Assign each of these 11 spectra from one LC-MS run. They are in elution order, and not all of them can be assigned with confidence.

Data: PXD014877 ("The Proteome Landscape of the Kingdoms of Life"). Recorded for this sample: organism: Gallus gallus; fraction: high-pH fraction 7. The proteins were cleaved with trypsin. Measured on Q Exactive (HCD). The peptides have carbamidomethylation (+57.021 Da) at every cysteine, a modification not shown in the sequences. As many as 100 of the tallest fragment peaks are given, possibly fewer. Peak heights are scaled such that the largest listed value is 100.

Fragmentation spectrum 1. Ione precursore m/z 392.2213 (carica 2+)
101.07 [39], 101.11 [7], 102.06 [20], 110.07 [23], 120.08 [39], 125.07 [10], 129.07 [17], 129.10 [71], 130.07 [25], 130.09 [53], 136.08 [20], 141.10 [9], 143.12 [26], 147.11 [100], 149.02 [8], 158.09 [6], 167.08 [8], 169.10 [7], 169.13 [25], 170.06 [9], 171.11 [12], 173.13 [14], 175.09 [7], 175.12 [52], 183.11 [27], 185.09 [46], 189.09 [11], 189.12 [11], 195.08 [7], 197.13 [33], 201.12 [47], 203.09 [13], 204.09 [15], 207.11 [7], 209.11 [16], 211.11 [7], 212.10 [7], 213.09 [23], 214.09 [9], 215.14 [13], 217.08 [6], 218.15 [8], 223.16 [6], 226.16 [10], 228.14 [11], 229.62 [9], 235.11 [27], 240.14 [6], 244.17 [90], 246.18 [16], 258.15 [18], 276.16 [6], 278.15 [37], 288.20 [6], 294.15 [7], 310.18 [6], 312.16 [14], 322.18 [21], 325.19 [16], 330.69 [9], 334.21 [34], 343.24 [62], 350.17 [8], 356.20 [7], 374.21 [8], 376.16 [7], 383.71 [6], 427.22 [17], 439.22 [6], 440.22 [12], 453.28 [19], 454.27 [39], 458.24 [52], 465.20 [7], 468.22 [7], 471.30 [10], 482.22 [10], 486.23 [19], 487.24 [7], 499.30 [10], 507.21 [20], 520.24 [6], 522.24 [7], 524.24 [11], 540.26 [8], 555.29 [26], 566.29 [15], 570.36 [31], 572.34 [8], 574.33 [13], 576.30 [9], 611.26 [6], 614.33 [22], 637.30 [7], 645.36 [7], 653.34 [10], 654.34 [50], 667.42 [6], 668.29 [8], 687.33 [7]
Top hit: DPVQPVK isolated at M+1, highly likely
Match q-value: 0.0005
Peaks accounted for:
ion	m/z
Imm-Q	101.07
Imm-K	101.11
y1-H2O	129.10
y1-NH3	130.09
y1	147.11
a2	185.09
b2-H2O	195.08
b2	213.09
y2	246.18
b3-H2O	294.15
b3	312.16
internal-PVQ	325.19
y6++	334.21
y3	343.24
b4	440.22
y4-H2O	453.28
y4-NH3	454.27
y4	471.30
b5-NH3	520.24
y5	570.36
y6	667.42

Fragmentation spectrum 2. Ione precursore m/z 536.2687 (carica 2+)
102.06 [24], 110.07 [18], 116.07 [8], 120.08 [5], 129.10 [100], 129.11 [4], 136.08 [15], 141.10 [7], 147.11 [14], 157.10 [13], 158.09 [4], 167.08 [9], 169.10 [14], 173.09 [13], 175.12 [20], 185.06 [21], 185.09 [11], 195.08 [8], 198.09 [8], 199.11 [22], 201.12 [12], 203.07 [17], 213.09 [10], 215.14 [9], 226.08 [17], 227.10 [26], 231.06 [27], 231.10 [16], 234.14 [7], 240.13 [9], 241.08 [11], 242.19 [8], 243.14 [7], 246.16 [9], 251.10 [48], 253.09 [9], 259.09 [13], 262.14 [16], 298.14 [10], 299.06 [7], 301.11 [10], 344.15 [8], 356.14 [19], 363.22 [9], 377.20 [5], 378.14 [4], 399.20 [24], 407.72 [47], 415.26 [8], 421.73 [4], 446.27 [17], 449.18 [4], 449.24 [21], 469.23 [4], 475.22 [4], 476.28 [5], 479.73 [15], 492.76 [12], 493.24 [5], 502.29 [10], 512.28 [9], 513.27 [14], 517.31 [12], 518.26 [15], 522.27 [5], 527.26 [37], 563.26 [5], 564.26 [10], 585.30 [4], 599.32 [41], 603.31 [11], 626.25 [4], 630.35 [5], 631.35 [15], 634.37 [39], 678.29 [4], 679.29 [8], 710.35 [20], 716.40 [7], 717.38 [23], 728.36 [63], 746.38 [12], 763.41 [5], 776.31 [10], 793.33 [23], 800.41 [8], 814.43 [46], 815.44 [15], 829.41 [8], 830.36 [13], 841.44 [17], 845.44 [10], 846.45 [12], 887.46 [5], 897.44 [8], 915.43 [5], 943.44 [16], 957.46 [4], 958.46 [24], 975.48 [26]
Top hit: EPELEDLAR, about even; or TLEESDHLK, less likely
The fragments do not clearly separate these candidates.
Peaks accounted for for the first candidate:
ion	m/z
a1	102.06
Imm-R	129.11
y1-NH3	158.09
y1	175.12
a2	199.11
b2	227.10
y2	246.16
b3	356.14
b4	469.23
precursor-H2O++	527.26
y5-H2O	585.30
y5	603.31
y6	716.40
y7	845.44
b8	897.44

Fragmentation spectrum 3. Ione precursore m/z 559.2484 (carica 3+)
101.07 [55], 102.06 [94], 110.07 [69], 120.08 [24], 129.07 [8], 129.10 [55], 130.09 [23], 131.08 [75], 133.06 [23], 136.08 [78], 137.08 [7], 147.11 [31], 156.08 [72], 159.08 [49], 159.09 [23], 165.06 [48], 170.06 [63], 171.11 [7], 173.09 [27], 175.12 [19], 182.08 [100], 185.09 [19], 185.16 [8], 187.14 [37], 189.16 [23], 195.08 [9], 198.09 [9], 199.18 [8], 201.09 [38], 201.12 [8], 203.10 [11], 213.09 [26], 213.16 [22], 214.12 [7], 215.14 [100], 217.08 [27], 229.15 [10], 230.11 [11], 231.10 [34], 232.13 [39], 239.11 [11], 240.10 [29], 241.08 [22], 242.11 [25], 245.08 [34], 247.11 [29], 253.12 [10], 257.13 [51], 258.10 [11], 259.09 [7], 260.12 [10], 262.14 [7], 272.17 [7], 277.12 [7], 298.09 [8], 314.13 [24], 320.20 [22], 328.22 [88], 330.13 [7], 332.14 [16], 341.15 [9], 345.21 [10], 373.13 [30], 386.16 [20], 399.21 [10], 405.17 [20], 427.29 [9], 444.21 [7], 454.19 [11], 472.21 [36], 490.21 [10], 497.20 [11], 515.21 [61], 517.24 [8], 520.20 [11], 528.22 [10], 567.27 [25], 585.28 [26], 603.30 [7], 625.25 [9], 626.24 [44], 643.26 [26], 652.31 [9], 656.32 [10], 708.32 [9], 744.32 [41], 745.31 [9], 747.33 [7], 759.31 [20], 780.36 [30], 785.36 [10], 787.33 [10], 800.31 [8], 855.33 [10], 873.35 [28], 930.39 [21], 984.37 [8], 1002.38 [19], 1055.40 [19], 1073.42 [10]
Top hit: SATETIAEETQEETH, almost certain
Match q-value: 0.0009
Peaks accounted for:
ion	m/z
Imm-Q	101.07
Imm-E	102.06
Imm-H	110.07
y2++	129.07
a2	131.08
y1	156.08
b2	159.08
a3	232.13
y2-H2O	239.11
b3-H2O	242.11
y2	257.13
y4++	258.10
b3	260.12
internal-TET-H2O	314.13
internal-AEE	330.13
internal-TET	332.14
y3	386.16
b5-H2O	472.21
b5	490.21
y4-H2O	497.20
y4	515.21
y9-H2O++	528.22
b6-H2O	585.28
b6	603.30
y5-H2O	625.25
y5-NH3	626.24
y5	643.26
b7-H2O	656.32
y6	744.32
b8-H2O	785.36
y7-H2O	855.33
y7	873.35
y8-H2O	984.37
y8	1002.38
y9-H2O	1055.40
y9	1073.42

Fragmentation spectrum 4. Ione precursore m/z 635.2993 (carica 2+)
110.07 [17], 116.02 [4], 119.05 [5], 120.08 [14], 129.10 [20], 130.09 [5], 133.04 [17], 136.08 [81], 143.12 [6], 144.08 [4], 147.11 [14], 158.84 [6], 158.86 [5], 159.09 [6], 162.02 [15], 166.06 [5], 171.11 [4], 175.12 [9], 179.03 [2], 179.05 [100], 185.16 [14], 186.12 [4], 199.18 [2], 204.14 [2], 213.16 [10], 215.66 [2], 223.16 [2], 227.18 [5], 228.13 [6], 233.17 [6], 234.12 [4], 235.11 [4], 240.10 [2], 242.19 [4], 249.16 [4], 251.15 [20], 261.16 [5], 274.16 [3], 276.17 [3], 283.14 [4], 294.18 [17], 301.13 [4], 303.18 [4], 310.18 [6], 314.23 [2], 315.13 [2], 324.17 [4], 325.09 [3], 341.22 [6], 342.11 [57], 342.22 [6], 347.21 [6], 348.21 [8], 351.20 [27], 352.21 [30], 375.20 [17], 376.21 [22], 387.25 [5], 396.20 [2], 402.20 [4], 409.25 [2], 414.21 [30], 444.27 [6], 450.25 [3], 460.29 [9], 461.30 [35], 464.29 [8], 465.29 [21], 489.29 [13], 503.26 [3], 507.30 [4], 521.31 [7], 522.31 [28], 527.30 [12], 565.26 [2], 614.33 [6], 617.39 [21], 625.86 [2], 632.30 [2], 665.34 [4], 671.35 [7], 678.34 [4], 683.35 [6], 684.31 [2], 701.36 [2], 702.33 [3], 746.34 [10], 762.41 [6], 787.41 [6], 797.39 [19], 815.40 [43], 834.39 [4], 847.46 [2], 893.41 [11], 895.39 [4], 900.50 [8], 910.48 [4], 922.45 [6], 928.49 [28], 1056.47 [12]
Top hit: IHYISSNIYC, almost certain
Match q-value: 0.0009
Peaks accounted for:
ion	m/z
Imm-H	110.07
Imm-C(cam)	133.04
Imm-Y	136.08
y1	179.05
a2	223.16
b2	251.15
y2	342.11
b3-H2O	396.20
internal-ISSN	402.20
b3	414.21
b4	527.30
b5	614.33
b6-H2O	683.35
b6	701.36
a7	787.41
b7-H2O	797.39
b7	815.40
a8	900.50
b8-H2O	910.48
b8	928.49

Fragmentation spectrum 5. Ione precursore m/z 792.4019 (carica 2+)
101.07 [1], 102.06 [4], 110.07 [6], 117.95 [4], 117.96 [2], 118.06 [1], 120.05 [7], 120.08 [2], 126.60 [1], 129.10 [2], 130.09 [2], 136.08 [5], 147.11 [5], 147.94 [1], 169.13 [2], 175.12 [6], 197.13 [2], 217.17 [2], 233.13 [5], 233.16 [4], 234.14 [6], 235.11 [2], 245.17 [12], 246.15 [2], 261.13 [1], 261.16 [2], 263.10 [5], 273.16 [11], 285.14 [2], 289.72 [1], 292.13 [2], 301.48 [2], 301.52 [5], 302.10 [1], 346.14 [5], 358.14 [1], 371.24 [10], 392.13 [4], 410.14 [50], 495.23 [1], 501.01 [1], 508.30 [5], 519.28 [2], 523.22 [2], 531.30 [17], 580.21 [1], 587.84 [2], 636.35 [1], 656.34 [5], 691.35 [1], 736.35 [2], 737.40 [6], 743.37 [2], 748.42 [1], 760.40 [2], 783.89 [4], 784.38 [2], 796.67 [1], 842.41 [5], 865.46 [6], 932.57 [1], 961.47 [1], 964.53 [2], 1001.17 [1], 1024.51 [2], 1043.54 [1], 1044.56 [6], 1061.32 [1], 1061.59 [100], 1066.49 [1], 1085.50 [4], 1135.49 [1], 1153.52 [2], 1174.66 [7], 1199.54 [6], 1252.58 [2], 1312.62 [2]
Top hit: DFM(ox)IPVQTQHPVR, almost certain
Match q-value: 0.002
Peaks accounted for:
ion	m/z
Imm-Q	101.07
Imm-H	110.07
Imm-F	120.08
internal-PV-CO	169.13
y1	175.12
internal-PV	197.13
a2	235.11
b2	263.10
b3-CH4SO	346.14
y3	371.24
b3-H2O	392.13
b3	410.14
internal-QTQH	495.23
y4	508.30
b4	523.22
y9++	531.30
y10++	587.84
y5	636.35
internal-PVQTQH	691.35
y6	737.40
precursor-CH4SO++	760.40
precursor-NH3++	783.89
y7	865.46
y8	964.53
y9-NH3	1044.56
y9	1061.59
y10	1174.66

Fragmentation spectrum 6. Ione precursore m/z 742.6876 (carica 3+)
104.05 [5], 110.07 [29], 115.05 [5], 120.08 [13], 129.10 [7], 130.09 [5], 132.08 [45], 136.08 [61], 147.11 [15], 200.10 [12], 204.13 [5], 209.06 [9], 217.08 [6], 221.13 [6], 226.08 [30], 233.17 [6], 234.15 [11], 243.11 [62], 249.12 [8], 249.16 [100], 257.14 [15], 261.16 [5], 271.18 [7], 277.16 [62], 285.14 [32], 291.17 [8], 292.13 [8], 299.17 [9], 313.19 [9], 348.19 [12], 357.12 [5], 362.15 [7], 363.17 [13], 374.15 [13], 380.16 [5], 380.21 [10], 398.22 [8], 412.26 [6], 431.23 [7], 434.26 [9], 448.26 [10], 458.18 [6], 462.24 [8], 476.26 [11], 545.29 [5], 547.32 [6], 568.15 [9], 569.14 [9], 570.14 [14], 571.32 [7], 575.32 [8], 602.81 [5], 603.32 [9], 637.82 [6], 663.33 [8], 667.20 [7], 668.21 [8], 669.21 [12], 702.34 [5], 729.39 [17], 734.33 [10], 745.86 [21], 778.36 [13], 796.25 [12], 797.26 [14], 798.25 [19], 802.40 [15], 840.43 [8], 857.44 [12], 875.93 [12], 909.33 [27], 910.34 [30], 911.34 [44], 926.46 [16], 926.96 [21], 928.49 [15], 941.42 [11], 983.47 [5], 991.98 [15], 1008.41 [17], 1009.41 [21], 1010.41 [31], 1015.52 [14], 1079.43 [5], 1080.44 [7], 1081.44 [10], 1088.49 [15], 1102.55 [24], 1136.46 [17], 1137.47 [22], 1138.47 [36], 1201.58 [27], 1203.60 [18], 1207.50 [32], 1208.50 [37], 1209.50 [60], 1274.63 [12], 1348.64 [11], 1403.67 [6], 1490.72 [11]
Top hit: NQMTFLSEATSSAQGTHSLSK isolated at M+1, almost certain
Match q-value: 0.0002
Peaks accounted for:
ion	m/z
Imm-M	104.05
Imm-H	110.07
Imm-F	120.08
y1-H2O	129.10
y1-NH3	130.09
y1	147.11
b2-NH3	226.08
y2	234.15
b2	243.11
y5-H2O++	277.16
internal-FLS	348.19
b3-NH3	357.12
internal-MTF-H2O	362.15
b3	374.15
internal-MTF	380.16
y4	434.26
b4-NH3	458.18
y5	571.32
y13++	637.82
y14++	702.34
y7	729.39
y15++	745.86
y16++	802.40
y8-NH3	840.43
y8	857.44
y17++	875.93
y18++	926.46
y18++ 13C	926.96
y9	928.49
y19-NH3++	983.47
y19++	991.98
y10	1015.52
y11	1102.55
y12	1203.60
y13	1274.63
y14	1403.67
y15	1490.72

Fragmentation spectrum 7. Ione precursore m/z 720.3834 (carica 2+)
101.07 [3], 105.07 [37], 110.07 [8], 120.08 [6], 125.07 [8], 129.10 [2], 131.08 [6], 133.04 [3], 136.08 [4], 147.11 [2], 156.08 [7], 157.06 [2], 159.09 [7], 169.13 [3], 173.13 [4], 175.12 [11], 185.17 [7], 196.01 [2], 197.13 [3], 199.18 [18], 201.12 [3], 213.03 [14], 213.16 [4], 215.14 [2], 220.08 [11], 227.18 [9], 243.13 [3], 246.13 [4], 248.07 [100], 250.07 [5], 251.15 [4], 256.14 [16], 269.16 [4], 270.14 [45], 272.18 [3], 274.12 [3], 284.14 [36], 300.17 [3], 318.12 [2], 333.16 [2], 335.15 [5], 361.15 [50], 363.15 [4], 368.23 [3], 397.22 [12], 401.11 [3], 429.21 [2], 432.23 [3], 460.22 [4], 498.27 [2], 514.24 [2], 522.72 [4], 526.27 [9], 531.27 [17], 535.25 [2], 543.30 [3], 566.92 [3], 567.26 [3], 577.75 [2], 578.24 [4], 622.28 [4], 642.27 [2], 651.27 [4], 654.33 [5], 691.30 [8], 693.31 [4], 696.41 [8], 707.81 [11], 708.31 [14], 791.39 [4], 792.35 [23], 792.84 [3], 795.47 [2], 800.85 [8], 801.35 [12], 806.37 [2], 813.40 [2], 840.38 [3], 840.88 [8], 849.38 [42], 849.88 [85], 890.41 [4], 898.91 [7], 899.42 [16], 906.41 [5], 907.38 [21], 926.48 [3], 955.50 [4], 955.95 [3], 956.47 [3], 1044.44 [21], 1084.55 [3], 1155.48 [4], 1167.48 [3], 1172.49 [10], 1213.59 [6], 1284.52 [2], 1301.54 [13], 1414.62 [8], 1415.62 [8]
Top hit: IIEECVSQIVLH, more likely than not
Peaks accounted for:
ion	m/z
Imm-Q	101.07
Imm-H	110.07
Imm-C(cam)	133.04
y1	156.08
a2	199.18
b2	227.18
y2-H2O	251.15
y2	269.16
y3	368.23
y6	696.41
y7	795.47
y8	955.50
y9	1084.55
y10	1213.59

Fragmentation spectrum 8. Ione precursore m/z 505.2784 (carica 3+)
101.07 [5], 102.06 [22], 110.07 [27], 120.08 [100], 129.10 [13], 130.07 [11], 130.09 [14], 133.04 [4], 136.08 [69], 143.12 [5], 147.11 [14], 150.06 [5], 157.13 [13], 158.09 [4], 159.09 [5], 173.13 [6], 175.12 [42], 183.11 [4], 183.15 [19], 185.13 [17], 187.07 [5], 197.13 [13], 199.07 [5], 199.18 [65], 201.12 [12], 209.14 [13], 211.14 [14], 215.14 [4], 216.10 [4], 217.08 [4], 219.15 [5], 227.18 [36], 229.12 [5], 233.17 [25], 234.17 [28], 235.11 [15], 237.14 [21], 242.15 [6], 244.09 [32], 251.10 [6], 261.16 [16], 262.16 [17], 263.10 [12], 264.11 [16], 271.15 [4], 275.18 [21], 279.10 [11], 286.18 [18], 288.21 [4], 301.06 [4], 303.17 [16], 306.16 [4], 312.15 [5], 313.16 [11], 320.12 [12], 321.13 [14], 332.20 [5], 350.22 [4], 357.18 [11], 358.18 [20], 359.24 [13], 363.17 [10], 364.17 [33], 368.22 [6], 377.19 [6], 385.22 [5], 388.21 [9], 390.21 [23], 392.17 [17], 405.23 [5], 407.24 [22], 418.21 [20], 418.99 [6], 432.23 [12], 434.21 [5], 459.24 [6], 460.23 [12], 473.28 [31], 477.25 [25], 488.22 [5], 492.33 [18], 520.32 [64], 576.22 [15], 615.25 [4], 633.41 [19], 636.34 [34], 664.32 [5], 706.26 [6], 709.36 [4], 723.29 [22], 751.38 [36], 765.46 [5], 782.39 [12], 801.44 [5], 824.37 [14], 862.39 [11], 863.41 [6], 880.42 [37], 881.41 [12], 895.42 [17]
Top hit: HVLGLIEDYNALR isolated at M+1, almost certain
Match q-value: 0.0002
Peaks accounted for:
ion	m/z
Imm-E	102.06
Imm-H	110.07
Imm-Y	136.08
y1-NH3	158.09
y1	175.12
a2	209.14
b2	237.14
y2	288.21
b3	350.22
y3	359.24
b4	407.24
y4	473.28
a5	492.33
b5	520.32
b6	633.41
y5	636.34
y6	751.38
y7	880.42

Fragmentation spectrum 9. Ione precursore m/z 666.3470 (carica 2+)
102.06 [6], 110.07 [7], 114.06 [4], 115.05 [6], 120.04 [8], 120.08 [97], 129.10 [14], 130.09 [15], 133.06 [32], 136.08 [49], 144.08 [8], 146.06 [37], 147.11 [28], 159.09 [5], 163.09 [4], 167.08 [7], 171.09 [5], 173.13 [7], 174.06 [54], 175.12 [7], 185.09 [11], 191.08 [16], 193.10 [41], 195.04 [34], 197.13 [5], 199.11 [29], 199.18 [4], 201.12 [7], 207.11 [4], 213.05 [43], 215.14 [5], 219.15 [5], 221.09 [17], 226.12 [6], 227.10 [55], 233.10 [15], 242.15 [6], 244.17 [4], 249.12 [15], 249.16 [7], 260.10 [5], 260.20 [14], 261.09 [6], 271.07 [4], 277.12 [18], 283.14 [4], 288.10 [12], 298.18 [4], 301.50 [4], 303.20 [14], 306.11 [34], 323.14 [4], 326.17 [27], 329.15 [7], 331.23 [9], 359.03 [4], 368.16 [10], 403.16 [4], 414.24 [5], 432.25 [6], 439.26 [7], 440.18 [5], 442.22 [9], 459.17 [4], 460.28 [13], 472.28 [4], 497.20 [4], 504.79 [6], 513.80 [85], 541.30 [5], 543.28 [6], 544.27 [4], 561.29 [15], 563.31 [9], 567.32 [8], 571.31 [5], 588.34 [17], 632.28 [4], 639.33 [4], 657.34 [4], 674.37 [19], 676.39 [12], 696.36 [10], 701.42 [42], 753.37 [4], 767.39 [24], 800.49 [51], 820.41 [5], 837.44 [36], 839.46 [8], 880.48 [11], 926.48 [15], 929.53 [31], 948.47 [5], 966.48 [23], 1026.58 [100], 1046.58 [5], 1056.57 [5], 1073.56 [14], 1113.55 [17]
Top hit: DW(kyn)PEVLQEAIK, highly likely
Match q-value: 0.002
Peaks accounted for:
ion	m/z
Imm-E	102.06
y1-H2O	129.10
y1-NH3	130.09
y1	147.11
Imm-W	159.09
y2	260.20
b2-H2O	288.10
b2	306.11
internal-PEV	326.17
internal-QEA	329.15
y3	331.23
b3	403.16
internal-PEVL	439.26
y4	460.28
y9-H2O++	504.79
y9++	513.80
internal-PEVLQ	567.32
y5-NH3	571.31
y5	588.34
precursor-H2O++	657.34
internal-PEVLQE	696.36
y6	701.42
y7	800.49
y8	929.53
y9	1026.58

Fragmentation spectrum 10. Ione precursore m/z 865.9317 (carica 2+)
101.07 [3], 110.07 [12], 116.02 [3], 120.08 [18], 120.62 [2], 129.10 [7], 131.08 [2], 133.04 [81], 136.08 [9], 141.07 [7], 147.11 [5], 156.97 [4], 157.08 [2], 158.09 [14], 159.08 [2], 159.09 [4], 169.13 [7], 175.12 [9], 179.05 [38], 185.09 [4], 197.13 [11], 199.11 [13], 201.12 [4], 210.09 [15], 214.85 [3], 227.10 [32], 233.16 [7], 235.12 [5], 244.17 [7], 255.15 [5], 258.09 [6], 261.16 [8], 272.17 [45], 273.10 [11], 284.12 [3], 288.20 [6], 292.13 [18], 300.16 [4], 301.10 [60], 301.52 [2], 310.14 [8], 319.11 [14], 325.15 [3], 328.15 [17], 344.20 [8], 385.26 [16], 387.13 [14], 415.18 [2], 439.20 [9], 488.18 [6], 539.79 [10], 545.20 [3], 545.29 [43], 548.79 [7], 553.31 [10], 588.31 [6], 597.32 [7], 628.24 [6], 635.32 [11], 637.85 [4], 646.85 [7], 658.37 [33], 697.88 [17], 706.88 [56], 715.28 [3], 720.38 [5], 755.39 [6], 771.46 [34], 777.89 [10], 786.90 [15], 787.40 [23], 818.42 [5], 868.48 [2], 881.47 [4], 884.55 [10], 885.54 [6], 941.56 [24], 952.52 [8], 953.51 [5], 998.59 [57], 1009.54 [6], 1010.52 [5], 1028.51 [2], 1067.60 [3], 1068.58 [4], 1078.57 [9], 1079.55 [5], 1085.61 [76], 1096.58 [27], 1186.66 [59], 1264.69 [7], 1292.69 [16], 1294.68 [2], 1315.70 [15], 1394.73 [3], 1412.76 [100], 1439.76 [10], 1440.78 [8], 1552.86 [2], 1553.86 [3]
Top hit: GTCPETSGGLLICLPR, almost certain
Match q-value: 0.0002
Peaks accounted for:
ion	m/z
a2	131.08
Imm-C(cam)	133.04
b2-H2O	141.07
y1-NH3	158.09
b2	159.08
y1	175.12
internal-PE-CO	199.11
internal-PE	227.10
y2-NH3	255.15
internal-CP	258.09
y2	272.17
b3-H2O	301.10
internal-PET-H2O	310.14
b3	319.11
internal-PET	328.15
y3	385.26
internal-CPE	387.13
internal-PETS	415.18
internal-TCPE	488.18
b5	545.20
y4	545.29
b6-H2O	628.24
y5	658.37
y13-H2O++	697.88
y13++	706.88
b7-H2O	715.28
y6	771.46
y14-H2O++	777.89
y14++	786.90
y14++ 13C	787.40
y7	884.55
y8	941.56
y9	998.59
y10-H2O	1067.60
y10-NH3	1068.58
y10	1085.61
y11	1186.66
y12	1315.70
y13	1412.76

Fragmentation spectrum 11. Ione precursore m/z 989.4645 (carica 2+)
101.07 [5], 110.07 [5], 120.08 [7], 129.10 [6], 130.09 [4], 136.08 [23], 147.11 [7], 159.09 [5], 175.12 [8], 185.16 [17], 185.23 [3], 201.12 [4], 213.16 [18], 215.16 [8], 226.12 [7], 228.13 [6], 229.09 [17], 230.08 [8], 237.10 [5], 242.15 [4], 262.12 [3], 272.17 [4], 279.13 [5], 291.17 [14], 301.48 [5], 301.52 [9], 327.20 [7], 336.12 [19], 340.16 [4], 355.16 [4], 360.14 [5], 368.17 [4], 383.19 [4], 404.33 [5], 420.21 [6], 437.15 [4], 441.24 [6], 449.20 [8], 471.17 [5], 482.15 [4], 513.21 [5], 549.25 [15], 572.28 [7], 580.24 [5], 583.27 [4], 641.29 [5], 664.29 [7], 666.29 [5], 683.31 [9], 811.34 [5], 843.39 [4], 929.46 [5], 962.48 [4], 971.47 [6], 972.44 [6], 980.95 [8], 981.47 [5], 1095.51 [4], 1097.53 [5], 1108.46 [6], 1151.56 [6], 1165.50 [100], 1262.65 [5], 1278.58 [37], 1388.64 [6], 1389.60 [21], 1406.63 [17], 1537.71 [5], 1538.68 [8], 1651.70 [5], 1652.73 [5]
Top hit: VLNNMQIGN(-nh3)SLFDEEGSK, more likely than not
Peaks accounted for:
ion	m/z
Imm-Q	101.07
Imm-F	120.08
y1-H2O	129.10
y1-NH3	130.09
y1	147.11
a2	185.16
internal-SL	201.12
b2	213.16
internal-LN	228.13
internal-NN	229.09
y3	291.17
b3	327.20
internal-IGN(-nh3)S	355.16
internal-NNM	360.14
y4	420.21
b4	441.24
y5	549.25
b5	572.28
y6	664.29
b6-NH3	683.31
y7	811.34
precursor-NH3++	980.95
y10	1108.46
y11	1165.50
y12	1278.58
y13-H2O	1388.64
y13-NH3	1389.60
y13	1406.63
y14	1537.71
y15	1651.70